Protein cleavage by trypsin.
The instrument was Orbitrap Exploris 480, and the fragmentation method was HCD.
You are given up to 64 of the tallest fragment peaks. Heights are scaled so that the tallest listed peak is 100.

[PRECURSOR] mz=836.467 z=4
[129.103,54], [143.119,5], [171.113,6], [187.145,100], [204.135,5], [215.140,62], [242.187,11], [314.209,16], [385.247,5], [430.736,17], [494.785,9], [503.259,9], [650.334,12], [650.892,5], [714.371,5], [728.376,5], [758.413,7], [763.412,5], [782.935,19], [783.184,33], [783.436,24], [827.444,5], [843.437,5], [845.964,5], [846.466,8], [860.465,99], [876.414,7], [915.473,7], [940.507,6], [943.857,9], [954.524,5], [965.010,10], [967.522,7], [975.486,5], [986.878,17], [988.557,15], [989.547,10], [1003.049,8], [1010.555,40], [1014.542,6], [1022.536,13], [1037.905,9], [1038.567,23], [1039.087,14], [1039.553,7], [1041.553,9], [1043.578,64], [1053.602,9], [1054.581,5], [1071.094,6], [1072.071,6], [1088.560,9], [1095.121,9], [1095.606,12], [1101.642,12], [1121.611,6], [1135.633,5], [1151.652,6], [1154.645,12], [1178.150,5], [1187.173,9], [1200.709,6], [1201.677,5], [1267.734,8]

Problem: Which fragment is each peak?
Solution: y2 = 204.135 | y5 = 503.259 | y6 = 650.334 | y7 = 763.412 | y8 = 860.465 | y8++ = 430.736 | y9 = 988.557 | y9++ = 494.785 | y10 = 1101.642 | y11 = 1200.709 | y15++ = 845.964 | y17++ = 967.522 | y18++ = 1003.049 | y19++ = 1038.567 | y20++ = 1095.121 | y21++ = 1151.652 | y22++ = 1187.173 | y26+++ = 943.857 | y27+++ = 986.878 | y28+++ = 1010.555 | y29+++ = 1043.578 | y29++++ = 782.935 | b2 = 215.140 | b3 = 314.209 | b4 = 385.247 | b7 = 728.376 | b10 = 1041.553 | b11 = 1154.645 | b12 = 1267.734 | b18++ = 965.010 | b19++ = 1022.536 | b20++ = 1072.071 | b21++ = 1121.611 | b22++ = 1178.150 | y1-H2O = 129.103 | y8-NH3 = 843.437 | a2 = 187.145 | VA-CO internal = 143.119 | VA internal = 171.113 | LK internal = 242.187 | y29++++ isotope = 783.184 | y29++++ 2nd isotope = 783.436 | y15++ isotope = 846.466

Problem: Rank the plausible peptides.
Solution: TIVAEDVNKALIAADKFEDVVLKPLFGNQGK
Certainty: near certain, 99%